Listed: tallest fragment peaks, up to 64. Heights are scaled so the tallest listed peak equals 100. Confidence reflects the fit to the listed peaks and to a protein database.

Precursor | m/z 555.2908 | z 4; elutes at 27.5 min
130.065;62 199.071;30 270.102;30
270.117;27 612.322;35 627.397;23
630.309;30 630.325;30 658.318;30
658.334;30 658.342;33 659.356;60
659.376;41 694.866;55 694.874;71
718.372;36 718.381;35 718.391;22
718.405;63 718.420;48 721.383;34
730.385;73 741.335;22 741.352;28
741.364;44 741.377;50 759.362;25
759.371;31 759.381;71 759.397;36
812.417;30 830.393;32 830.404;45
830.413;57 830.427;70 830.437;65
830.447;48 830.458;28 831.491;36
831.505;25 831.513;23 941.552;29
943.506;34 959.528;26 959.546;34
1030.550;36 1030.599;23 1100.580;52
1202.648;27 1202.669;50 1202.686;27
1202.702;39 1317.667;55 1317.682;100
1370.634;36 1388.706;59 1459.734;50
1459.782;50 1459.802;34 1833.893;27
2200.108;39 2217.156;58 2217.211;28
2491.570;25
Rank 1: DLRSWTAADTAAQITQRKW, 99%
PTMs: none
Chemical formula: C97H152N30O30
Theoretical neutral mass: 2217.1291 Da
Backbone bonds with an ion: 10 of 18
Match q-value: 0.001
Measured neutral mass: 2217.134 Da
Assignments: b12^2 (630.309), b5 (658.334), y11^2 (659.356), y12^2 (694.866), y5 (718.405), y13-H2O^2 (721.383), y13^2 (730.385), b6-H2O (741.364), b6 (759.381), b7-H2O (812.417), b7 (830.413), y6 (831.491), y7 (959.546), y8 (1030.599), y10 (1202.669), y11 (1317.682), b13-NH3 (1370.634), y12 (1388.706), y13 (1459.782), y16 (1833.893)

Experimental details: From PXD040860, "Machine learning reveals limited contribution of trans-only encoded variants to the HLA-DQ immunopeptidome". The sample comes from Homo sapiens. Digestion: none; peptides measured without protease treatment. For these measurements the instrument was TripleTOF 5600.